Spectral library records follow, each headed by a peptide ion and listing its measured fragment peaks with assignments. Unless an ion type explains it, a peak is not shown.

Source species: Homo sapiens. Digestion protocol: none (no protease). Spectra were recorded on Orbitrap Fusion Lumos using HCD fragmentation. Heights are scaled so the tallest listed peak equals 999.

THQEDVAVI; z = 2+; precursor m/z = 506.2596
110.07   65 [immonium H], 132.10   322 [y1], 143.12   30 [VA-CO internal], 171.11   21 [VA internal], 215.10   24 [DV internal],
231.17   143 [y2], 239.11   84 [b2], 266.12   22 [HQ internal], 306.12   17 [b5++], 355.66   32 [b6++],
367.17   63 [b3], 373.14   20 [QED internal], 391.18   26 [b7++], 415.18   21 [EDVA internal], 478.21   151 [b4-H2O],
496.21   42 [b4], 510.20   16 [HQED internal], 593.23   59 [b5-H2O], 611.24   211 [b5], 682.32   29 [a6],
692.30   69 [b6-H2O], 710.31   476 [b6], 753.36   72 [a7], 763.34   116 [b7-H2O], 781.35   999 [b7],
852.42   31 [a8], 862.41   21 [b8-H2O], 880.42   146 [b8]
Estimated confidence: firm, 99%

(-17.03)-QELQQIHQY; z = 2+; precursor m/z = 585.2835
110.07   148 [immonium H], 136.08   710 [immonium Y], 182.08   89 [y1], 241.08   136 [b2], 242.15   446 [LQ internal],
257.12   134 [QQ internal], 266.12   237 [HQ internal], 292.13   162 [y2-H2O], 293.11   162 [y2-NH3], 310.14   208 [y2],
326.17   182 [a3], 353.18   110 [ELQ-H2O internal], 354.17   477 [b3], 370.21   83 [LQQ internal], 371.19   202 [ELQ internal],
379.21   275 [QIH internal], 400.19   83 [y6-NH3++], 447.20   999 [y3], 456.73   95 [y7-NH3++], 482.22   200 [b4],
543.26   83 [y4-NH3], 560.28   351 [y4], 610.28   232 [b5], 671.32   343 [y5-NH3], 688.34   614 [y5],
799.37   503 [y6-NH3], 816.40   250 [y6]
Estimated confidence: firm, 99%

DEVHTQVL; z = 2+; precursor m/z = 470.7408
110.07   122 [immonium H], 132.10   658 [y1], 217.08   269 [a2], 221.10   27 [HT-H2O internal], 230.11   45 [TQ internal],
231.17   166 [y2], 237.13   101 [VH internal], 239.11   60 [HT internal], 245.08   232 [b2], 320.17   36 [VHT-H2O internal],
338.18   49 [VHT internal], 346.65   51 [b6-H2O++], 349.16   45 [HTQ-H2O internal], 355.66   65 [b6++], 367.17   97 [HTQ internal],
453.21   61 [a4], 466.24   172 [VHTQ internal], 481.20   286 [b4], 554.26   27 [a5], 564.24   200 [b5-H2O],
582.25   304 [b5], 682.32   106 [a6], 692.30   608 [b6-H2O], 696.41   40 [y6], 710.31   999 [b6],
781.38   115 [a7], 791.37   95 [b7-H2O], 792.36   99 [b7-NH3], 809.38   403 [b7]
Estimated confidence: firm, 99%

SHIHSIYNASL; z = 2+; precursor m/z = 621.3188
110.07   232 [immonium H], 132.10   292 [y1], 136.08   547 [immonium Y], 186.09   91 [NA internal], 201.12   201 [y2-H2O],
219.13   525 [y2], 225.10   331 [b2], 272.16   111 [y3-H2O], 278.11   116 [YN internal], 290.17   115 [y3],
338.18   267 [b3], 419.71   154 [b7++], 447.25   113 [a4], 475.24   157 [b4], 476.74   999 [b8++],
512.25   652 [b9++], 546.76   178 [b10-H2O++], 555.77   154 [b10++], 562.27   153 [b5], 657.35   366 [b6-H2O],
675.36   178 [b6], 838.42   281 [b7], 952.46   302 [b8], 1023.50   559 [b9]
Estimated confidence: firm, 99%